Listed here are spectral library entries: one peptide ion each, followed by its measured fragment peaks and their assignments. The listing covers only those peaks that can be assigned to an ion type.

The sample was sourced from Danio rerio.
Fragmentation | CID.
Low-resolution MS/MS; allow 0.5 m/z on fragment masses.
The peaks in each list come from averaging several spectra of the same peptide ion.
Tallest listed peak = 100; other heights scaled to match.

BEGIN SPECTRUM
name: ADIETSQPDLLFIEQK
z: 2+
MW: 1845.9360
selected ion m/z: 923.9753
m/z	Rel. Int.	Ion
1443.80	9	b13
1313.80	6	b12-NH3
1312.80	5	b12-H2O
1230.80	5	y10
1183.60	8	b11
1165.60	5	b11-H2O
1103.80	59	y9 M+1
1102.80	100	y9
777.60	6	y6
746.40	5	b7 M+1
745.40	19	b7
727.40	17	b7-H2O
664.40	16	y5
617.40	5	b6
530.40	6	b5
517.40	7	y4
429.20	5	b4
404.20	6	y3
386.20	14	y3-H2O
END SPECTRUM
Probability correct: 99%